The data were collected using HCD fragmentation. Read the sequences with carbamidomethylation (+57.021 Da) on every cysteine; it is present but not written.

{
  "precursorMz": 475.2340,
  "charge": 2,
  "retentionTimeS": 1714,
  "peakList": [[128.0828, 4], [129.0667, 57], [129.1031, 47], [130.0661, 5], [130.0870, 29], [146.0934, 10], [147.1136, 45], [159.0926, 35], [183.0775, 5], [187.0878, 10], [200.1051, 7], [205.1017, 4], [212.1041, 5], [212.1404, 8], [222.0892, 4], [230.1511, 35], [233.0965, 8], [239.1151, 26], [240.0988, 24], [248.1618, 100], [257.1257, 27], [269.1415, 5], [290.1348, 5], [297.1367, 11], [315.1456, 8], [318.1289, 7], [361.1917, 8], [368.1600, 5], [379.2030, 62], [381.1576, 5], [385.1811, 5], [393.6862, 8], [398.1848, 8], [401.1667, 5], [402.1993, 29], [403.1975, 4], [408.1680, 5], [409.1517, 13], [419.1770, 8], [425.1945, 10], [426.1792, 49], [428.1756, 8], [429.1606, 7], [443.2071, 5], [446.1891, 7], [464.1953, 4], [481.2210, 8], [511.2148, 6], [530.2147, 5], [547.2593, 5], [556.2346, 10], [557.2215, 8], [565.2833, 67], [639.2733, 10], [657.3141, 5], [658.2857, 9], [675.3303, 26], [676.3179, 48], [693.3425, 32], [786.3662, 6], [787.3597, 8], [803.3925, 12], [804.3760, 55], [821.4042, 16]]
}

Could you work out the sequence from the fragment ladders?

Precursor m/z 475.2340, charge 2+, neutral mass 948.453 Da.

y ions, from the C-terminus, starting at water plus a proton (19.018):
y1 147.1136: +128.0958 = K
y2 248.1618: +101.0482 = T
y3 379.2030: +131.0412 = M
y4 565.2833: +186.0803 = W
y5 693.3425: +128.0592 = Q
y6 821.4042: +128.0617 = Q
What remains between the final y ion and the whole peptide (MH+)? 128.06 = possibly Q, or A + G (order not shown)

From a start of one proton (1.007), the b ions read from the N-terminal end:
b 129.0667: +128.0594 = possibly Q, or A + G (order not shown)
b 257.1257: +128.0590 = Q
b 385.1811: +128.0554 = Q

From these steps alone: (128.0594 Da)QQWMTK.

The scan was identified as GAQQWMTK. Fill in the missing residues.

GA weighs 128.059, for the gap of 128.0594.
The whole peptide comes to 948.449 Da, against 948.453 measured.

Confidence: almost certain, 99%
Marked peaks:
y1+ 147.1136
y2+ 248.1618
y3+ 379.2030
y4+ 565.2833
y5+ 693.3425
y6+ 821.4042
b2+ 129.0667
b3+ 257.1257
b4+ 385.1811
y1-H2O+ 129.1031
y1-NH3+ 130.0870
y2-H2O+ 230.1511
y3-H2O+ 361.1917
y5-H2O+ 675.3303
y5-NH3+ 676.3179
y6-H2O+ 803.3925
y6-NH3+ 804.3760
y6-H2O++ 402.1993
b3-H2O+ 239.1151
b3-NH3+ 240.0988
b4-NH3+ 368.1600
int(AQ) 200.1051
int(MT-CO) 205.1017
int(MT) 233.0965
int(WM-CO) 290.1348
int(QW) 315.1456
int(WM) 318.1289
int(WMT-H2O) 401.1667
int(WMT) 419.1770
int(QQW) 443.2071
int(QWM) 446.1891
imm(W) 159.0926